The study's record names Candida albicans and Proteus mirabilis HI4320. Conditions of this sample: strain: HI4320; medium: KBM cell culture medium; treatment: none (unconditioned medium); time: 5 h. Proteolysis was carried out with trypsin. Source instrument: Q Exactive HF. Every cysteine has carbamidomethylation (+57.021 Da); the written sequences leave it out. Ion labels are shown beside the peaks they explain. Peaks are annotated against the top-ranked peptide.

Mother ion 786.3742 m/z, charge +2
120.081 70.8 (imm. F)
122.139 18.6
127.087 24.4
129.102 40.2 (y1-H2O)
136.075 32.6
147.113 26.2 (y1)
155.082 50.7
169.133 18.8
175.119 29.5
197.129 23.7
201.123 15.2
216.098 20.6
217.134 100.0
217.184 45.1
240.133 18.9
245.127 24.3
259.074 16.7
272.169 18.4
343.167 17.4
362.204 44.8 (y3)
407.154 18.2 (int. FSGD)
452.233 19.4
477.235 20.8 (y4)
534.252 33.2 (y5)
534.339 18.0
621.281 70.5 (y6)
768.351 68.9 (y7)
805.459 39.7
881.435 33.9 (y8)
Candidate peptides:
1) LGPFEM(ox)IFSGDSQK (0.99)
PTMs: oxidation on M6
Precursor mass error: +0.1 ppm
Share of listed intensity explained: 44%
Cleavages seen: 7 of 13
Protein match: Glutamate decarboxylase (gadB, B4EWN7)
Location: 355-368
Organism: Proteus mirabilis
Precursor neutral mass: 1570.734 Da
Residues the ladder does not order: L1-M6, S12-Q13